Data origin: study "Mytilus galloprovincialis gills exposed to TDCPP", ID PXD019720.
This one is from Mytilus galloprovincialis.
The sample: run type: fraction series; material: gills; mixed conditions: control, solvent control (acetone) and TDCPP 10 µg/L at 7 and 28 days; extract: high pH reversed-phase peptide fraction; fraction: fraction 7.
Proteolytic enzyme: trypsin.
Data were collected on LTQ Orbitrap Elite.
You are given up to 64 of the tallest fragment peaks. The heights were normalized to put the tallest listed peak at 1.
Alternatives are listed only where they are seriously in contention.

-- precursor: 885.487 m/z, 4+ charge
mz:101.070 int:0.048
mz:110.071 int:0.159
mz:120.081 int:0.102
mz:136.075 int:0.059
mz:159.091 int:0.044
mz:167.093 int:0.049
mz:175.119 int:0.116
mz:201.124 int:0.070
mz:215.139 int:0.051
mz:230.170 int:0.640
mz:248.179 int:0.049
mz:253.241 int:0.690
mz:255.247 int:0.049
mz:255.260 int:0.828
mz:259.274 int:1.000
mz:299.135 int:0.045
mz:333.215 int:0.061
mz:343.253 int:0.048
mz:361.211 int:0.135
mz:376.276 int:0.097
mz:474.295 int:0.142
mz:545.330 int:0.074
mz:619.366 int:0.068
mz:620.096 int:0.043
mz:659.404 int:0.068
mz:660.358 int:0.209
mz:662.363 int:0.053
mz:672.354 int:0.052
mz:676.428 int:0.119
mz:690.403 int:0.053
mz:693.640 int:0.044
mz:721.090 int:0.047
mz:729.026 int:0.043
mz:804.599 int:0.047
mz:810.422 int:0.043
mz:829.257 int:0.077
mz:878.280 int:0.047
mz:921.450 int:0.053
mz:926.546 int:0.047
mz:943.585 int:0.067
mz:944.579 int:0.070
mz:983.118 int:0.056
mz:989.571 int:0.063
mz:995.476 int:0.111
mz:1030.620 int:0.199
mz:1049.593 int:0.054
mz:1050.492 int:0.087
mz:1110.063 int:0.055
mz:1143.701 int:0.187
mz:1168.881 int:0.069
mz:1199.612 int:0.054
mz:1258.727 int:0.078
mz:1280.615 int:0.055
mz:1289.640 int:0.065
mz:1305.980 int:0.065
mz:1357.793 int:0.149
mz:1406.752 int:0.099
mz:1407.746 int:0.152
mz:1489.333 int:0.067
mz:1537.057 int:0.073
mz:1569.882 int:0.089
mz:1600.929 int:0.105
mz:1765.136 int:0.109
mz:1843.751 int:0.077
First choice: (tmt)-MLADTC(cam)GAFTK(tmt)AVDLEVDLSGPLGSK(tmt)R
Assignment confidence: high
Modifications: a TMT 6/10/11-plex tag on the N-terminus, carbamidomethylation on C6, a TMT 6/10/11-plex tag on K11 and a TMT 6/10/11-plex tag on K26; Chemical formula: C146[13C]12H263N36[15N]3O47S2; Intensity explained: 30%; Taxon: Mytilus galloprovincialis; Measured neutral mass: 3537.919 Da
Labelled peaks:
  120.08 F immonium
  175.12 y1
  230.17 intact tag
  333.22 a1
  361.21 b1
  474.30 b2
  545.33 b3
  659.40 y4-17
  660.36 b4
  676.43 y4
  943.59 y7
  1030.62 y8
  1143.70 y9
  1258.73 y10
  1357.79 y11